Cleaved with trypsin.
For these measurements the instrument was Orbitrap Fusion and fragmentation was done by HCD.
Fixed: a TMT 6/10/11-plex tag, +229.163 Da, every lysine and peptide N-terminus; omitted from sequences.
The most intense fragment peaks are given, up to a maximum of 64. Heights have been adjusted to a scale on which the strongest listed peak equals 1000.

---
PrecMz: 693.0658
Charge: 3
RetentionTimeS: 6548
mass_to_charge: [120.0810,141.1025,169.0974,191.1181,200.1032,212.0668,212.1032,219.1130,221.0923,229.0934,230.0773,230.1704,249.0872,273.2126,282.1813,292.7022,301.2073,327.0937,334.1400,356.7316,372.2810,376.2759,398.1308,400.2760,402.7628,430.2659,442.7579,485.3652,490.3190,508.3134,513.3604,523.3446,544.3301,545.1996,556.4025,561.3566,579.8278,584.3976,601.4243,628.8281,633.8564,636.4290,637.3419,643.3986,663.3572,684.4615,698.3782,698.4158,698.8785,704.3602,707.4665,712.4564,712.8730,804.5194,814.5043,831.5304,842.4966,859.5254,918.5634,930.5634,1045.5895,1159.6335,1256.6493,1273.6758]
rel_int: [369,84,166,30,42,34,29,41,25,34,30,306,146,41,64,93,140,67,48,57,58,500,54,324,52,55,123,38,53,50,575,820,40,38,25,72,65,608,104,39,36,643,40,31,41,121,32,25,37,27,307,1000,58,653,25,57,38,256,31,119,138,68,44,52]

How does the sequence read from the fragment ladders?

The uncharged mass of the precursor at m/z 693.0658 (3+) is 2076.176 Da.

From the C-terminus, the y series, with water plus one proton (19.018) as its origin:
y1 376.2759: +357.2581 = K(+229.16)
y2 523.3446: +147.0687 = F
y3 636.4290: +113.0844 = L/I
y4 707.4665: +71.0375 = A
y5 804.5194: +97.0529 = P
y6 918.5634: +114.0440 = N
From the final y ion to the full peptide (MH+): 1158.62 = a gap (residues unknown)

Series: b; read from: N-terminus; start: a proton (1.007):
b1 301.2073: +300.2000 = A with the terminal +229.16
b2 400.2760: +99.0687 = V
b3 513.3604: +113.0844 = L/I
b4 584.3976: +71.0372 = A
b5 712.4564: +128.0588 = Q
b6 859.5254: +147.0690 = F
b7 930.5634: +71.0380 = A
b8 1045.5895: +115.0261 = D
b9 1159.6335: +114.0440 = N
b10 1273.6758: +114.0423 = N

The peptide matched here is AVLAQFADNNPALFK; its mass is calculated as 2076.177 Da. These steps cannot tell L from I.

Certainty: very strong
Fragment annotation: 120.0810 [immonium F]; 141.1025 [PA-28 internal]; 169.0974 [PA internal]; 191.1181 [FA-28 internal]; 200.1032 [AQ internal]; 212.1032 [NP internal]; 219.1130 [FA internal]; 229.0934 [NN internal]; 230.0773 [DN internal]; 230.1704 [cleaved tag]; 273.2126 [a1]; 282.1813 [PAL internal]; 301.2073 [b1]; 334.1400 [FAD internal]; 372.2810 [a2]; 376.2759 [y1]; 400.2760 [b2]; 402.7628 [y5^2]; 485.3652 [a3]; 513.3604 [b3]; 523.3446 [y2]; 556.4025 [a4]; 584.3976 [b4]; 636.4290 [y3]; 684.4615 [a5]; 707.4665 [y4]; 712.4564 [b5]; 804.5194 [y5]; 831.5304 [a6]; 842.4966 [b6-17]; 859.5254 [b6]; 918.5634 [y6]; 930.5634 [b7]; 1045.5895 [b8]; 1159.6335 [b9]; 1256.6493 [b10-17]; 1273.6758 [b10]